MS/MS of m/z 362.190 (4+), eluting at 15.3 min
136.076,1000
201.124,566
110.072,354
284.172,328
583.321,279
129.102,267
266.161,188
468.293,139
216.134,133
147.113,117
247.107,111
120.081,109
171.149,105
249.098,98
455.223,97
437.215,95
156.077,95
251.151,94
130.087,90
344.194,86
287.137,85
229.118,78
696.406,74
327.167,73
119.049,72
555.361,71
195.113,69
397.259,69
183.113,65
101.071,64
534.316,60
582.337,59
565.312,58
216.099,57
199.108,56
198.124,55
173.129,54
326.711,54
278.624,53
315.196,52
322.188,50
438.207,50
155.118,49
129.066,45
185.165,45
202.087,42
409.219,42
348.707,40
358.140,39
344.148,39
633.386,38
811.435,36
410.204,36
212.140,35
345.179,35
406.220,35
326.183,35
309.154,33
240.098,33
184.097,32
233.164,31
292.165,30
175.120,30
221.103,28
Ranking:
1. KSQQYDLN[+0.9840]ALHK: confident
Calculated mass: 1444.7310 Da; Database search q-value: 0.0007; Precursor neutral mass: 1444.731 Da; Stretches of unproven order: K1-S2, Q4-Y5
Fragment annotation: 101.071 is imm(Q) | 110.072 is imm(H) | 129.102 is y1-H2O | 130.087 is y1-NH3 | 136.076 is imm(Y) | 147.113 is y1 | 195.113 is y5(3+) | 198.124 is b2-H2O | 199.108 is b2-NH3 | 201.124 is internal DL-CO | 216.099 is internal SQ | 216.134 is b2 | 229.118 is internal DL | 251.151 is internal LH | 266.161 is y2-H2O | 284.172 is y2 | 292.165 is y5(2+) | 309.154 is b5-H2O(2+) | 322.188 is internal ALH | 326.183 is b3-H2O | 327.167 is b3-NH3 | 344.148 is internal DLN[+0.9840] | 344.194 is b3 | 348.707 is y6(2+) | 397.259 is y3 | 406.220 is y7(2+) | 437.215 is internal N[+0.9840]ALH | 455.223 is b4-NH3 | 468.293 is y4 | 583.321 is y5 | 696.406 is y6 | 811.435 is y7

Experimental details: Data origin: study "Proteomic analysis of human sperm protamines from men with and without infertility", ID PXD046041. Organism(s): Homo sapiens. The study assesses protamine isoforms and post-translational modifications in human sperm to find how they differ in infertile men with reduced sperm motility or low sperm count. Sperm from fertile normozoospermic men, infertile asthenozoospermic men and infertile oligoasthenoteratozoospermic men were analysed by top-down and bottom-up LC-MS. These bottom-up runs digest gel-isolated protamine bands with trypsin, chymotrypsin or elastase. Recorded for this sample: material: sperm; extract: acid-extracted protamines, gel bands of protamine 1 and 2. The protein sample was treated with trypsin for digestion. MS/MS acquired on Orbitrap Fusion Lumos.